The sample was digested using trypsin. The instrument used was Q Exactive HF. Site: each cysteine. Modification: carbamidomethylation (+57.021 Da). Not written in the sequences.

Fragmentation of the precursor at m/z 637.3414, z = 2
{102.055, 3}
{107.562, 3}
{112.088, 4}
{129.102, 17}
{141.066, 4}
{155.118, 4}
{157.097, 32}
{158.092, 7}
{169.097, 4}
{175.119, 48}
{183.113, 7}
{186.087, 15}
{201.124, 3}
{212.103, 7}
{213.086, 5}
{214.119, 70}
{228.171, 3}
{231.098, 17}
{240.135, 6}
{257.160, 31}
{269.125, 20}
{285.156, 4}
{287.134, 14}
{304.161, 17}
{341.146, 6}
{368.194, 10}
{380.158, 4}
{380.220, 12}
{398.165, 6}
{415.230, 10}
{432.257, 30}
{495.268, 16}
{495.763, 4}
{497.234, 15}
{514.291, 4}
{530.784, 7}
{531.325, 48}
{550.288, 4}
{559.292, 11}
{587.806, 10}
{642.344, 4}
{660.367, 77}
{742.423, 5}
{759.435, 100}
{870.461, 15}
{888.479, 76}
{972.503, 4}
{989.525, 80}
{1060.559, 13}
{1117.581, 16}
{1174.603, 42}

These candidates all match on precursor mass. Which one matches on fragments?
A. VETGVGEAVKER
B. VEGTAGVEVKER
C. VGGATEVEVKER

Chosen: C (VGGATEVEVKER). Ion matches (b and y): 7 for A, 10 for B and 20 for C.

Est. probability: 0.99
Fragment ions:
102.055 imm E
112.088 imm R-17
129.102 a2
157.097 b2
158.092 y1-17
175.119 y1
186.087 internal-GGA
213.086 internal-TE-18
214.119 b3
228.171 internal-VK
231.098 internal-TE
257.160 a4
285.156 b4
287.134 y2-17
304.161 y2
368.194 b5-18
380.220 y6(2+)
415.230 y3-17
432.257 y3
495.268 y8(2+)
497.234 b6-18
514.291 y4-17
530.784 y9(2+)
531.325 y4
550.288 b11(2+)
559.292 y10(2+)
587.806 y11(2+)
660.367 y5
759.435 y6
870.461 y7-18
888.479 y7
972.503 y8-17
989.525 y8
1060.559 y9
1117.581 y10
1174.603 y11